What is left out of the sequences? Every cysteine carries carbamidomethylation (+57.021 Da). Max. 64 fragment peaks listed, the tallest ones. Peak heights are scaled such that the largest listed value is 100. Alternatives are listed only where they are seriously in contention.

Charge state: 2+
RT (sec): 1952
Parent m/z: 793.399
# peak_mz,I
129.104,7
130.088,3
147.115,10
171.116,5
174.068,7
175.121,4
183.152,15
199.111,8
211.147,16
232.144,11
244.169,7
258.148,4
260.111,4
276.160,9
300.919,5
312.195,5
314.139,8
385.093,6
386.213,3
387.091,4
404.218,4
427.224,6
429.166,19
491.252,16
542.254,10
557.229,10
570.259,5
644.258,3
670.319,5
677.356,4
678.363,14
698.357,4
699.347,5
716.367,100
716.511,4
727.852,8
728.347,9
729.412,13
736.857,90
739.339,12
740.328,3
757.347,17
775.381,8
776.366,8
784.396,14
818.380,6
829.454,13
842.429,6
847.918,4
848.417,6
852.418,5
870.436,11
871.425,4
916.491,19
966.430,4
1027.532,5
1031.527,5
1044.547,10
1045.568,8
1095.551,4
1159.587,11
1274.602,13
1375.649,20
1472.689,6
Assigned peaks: 129.104 y1-H2O | 130.088 y1-NH3 | 147.115 y1 | 171.116 internal-PT-CO | 183.152 a2 | 199.111 internal-PT | 211.147 b2 | 258.148 y2-H2O | 276.160 y2 | 312.195 b3 | 314.139 internal-PTD | 386.213 y3-H2O | 404.218 y3 | 427.224 b4 | 429.166 internal-PTDD | 491.252 y4 | 542.254 b5 | 557.229 internal-PTDDQ | 570.259 internal-PQSQE | 644.258 internal-PTDDQS | 670.319 b6 | 698.357 y6-H2O | 699.347 y6-NH3 | 716.367 y6 | 727.852 y13-H2O^2 | 728.347 y13-NH3^2 | 736.857 y13^2 | 739.339 b7-H2O | 740.328 b7-NH3 | 757.347 b7 | 784.396 precursor-H2O^2 | 829.454 y7 | 852.418 b8-H2O | 870.436 b8 | 916.491 y8 | 1027.532 y9-NH3 | 1044.547 y9 | 1095.551 b10 | 1159.587 y10 | 1274.602 y11 | 1375.649 y12
Proposed peptide: IPTDDQSLPQSQEK
ID confidence: almost certain
Other candidates: none
Molecular formula: C66H108N18O27
Calculated monoisotopic mass: 1584.7631 Da
Backbone bonds with an ion: 12 of 13
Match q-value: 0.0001
Order not shown by the fragments: P9-Q10

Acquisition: Sample details: material: bacterial cells; medium: meat simulation medium; time: exponential growth phase. Enzymatic digestion was performed using trypsin. For these measurements the instrument was Q Exactive HF-X and fragmentation was done by HCD.